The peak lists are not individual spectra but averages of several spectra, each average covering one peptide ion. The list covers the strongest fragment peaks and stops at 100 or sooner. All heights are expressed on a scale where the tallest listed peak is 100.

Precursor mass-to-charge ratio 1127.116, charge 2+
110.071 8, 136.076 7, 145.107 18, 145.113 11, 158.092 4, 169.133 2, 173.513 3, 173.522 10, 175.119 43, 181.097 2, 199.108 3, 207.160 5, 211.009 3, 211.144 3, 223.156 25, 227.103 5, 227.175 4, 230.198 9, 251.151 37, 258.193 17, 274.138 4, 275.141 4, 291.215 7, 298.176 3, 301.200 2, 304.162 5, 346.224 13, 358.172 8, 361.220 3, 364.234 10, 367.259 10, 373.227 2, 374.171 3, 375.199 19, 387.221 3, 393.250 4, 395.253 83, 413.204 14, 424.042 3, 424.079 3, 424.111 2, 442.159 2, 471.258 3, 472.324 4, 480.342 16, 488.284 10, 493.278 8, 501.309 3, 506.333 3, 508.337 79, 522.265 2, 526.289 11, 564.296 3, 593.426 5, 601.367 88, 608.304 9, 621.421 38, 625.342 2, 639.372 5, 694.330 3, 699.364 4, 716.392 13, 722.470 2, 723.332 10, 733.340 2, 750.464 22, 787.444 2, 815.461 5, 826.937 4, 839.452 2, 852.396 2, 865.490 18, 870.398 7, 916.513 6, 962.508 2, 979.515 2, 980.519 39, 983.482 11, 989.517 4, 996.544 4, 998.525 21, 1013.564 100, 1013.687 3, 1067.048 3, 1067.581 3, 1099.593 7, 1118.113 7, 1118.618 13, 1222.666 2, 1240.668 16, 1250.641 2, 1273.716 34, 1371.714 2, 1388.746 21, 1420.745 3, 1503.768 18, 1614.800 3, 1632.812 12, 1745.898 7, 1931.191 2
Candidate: (+144.10)-IHLLEDDFLPTVDLIAER [99%]
Modified residues: an iTRAQ 4-plex tag on the N-terminus
Peak assignments:
110.071 imm. H
145.107 cleaved tag
158.092 y1-NH3
175.119 y1
181.097 int PT-H2O
199.108 int PT
211.144 int LP
223.156 int HL-CO
227.175 int LL
230.198 a1
251.151 int HL
258.193 b1
298.176 int PTV
304.162 y2
358.172 y3-NH3
364.234 int HLL
367.259 a2
375.199 y3
395.253 b2
413.204 int PTVD
471.258 y4-NH3
480.342 a3
488.284 y4
493.278 int HLLE
508.337 b3
526.289 int PTVDL
593.426 a4
601.367 y5
621.421 b4
639.372 int PTVDLI
699.364 y6-NH3
716.392 y6
722.470 a5
750.464 b5
815.461 y7
826.937 b13^2+
865.490 b6
916.513 y8
962.508 b7-H2O
980.519 b7
989.517 y17-H2O^2+
996.544 y9-NH3
998.525 y17^2+
1013.564 y9
1118.113 parent-H2O^2+
1118.618 parent-H2O^2+ M+1
1222.666 b9-H2O
1240.668 b9
1273.716 y11
1371.714 y12-NH3
1388.746 y12
1503.768 y13
1614.800 y14-H2O
1632.812 y14
1745.898 y15

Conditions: The sample is from Plasmodium falciparum. MS/MS fragmentation: HCD.